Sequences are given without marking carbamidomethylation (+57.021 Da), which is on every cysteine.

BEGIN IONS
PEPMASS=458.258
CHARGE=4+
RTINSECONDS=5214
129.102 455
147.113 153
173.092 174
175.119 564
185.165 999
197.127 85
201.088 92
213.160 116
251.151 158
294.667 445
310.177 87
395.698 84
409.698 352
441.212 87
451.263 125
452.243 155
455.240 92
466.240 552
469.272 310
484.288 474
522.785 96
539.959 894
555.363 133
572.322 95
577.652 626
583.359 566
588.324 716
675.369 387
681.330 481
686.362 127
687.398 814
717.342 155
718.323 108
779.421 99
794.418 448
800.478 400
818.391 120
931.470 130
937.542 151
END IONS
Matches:
* VLSRPNPEHLVHIYR, probability 99%
Explained intensity: 54%
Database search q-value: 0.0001
Protein match: Mitochondrial prohibitin complex protein 2 (phb-2, P50093)
Protein's organism: Caenorhabditis elegans
Precursor neutral mass: 1829.003 Da
Order taken from the database: S3-E8, I13-Y14
Fragment assignments: 175.119 = y1; 451.263 = y3; 588.324 = y4; 294.667 = y4²⁺; 687.398 = y5; 800.478 = y6; 937.542 = y7; 469.272 = y7²⁺; 539.959 = y13³⁺; 577.652 = y14³⁺; 213.160 = b2; 572.322 = b10²⁺; 185.165 = a2; 251.151 = HL internal; 455.240 = SRPN internal

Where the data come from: The sample derives from Caenorhabditis elegans. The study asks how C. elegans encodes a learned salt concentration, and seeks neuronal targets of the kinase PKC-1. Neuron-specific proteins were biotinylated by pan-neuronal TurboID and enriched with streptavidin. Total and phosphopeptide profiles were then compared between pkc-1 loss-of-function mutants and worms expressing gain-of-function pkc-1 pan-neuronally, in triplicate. Conditions of this sample: material: whole animals, neuronal proteins labelled by TurboID; genotype: pkc-1(nj3) loss of function; pan-neuronal TurboID; time: young adult; extract: streptavidin-enriched proteins, total peptides. Proteins were subjected to digestion with trypsin. Spectra were recorded on Q Exactive HF using HCD fragmentation.